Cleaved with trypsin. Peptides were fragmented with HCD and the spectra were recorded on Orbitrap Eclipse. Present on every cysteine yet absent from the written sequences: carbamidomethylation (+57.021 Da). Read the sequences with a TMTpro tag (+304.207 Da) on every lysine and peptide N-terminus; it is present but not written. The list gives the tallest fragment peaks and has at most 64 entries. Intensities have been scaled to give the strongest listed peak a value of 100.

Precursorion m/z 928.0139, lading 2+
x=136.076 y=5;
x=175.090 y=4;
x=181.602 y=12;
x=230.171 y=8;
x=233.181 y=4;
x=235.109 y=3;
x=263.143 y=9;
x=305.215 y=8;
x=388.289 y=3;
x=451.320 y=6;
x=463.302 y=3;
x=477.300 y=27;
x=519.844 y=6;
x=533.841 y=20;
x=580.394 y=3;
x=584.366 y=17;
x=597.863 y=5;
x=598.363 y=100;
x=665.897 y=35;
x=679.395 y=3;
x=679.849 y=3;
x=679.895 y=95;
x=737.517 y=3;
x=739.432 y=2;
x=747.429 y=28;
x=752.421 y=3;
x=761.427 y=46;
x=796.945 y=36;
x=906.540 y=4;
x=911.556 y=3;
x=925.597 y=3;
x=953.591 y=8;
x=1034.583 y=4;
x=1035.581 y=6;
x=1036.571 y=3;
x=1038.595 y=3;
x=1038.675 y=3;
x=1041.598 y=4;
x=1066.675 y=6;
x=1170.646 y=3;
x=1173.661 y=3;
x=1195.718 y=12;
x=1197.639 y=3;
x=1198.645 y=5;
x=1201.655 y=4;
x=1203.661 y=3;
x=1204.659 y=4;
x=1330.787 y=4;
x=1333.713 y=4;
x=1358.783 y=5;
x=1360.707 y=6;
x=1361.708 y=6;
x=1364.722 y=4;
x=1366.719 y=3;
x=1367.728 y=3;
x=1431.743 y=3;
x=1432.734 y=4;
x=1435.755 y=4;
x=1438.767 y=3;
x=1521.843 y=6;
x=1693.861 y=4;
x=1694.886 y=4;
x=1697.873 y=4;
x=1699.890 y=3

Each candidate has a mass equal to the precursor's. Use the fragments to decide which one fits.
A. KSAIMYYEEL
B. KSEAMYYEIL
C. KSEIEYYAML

KSEIEYYAML (C).

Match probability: 99%
Identified fragments: 136.08 Y immonium, 235.11 YA internal, 263.14 y2, 305.22 whole tag, 598.36 b5++, 679.90 b6++, 737.52 b1, 752.42 b7-H2O++, 761.43 b7++, 796.95 b8++, 925.60 a3, 953.59 b3, 1038.68 a4, 1066.68 b4, 1195.72 b5, 1330.79 a6, 1358.78 b6, 1521.84 b7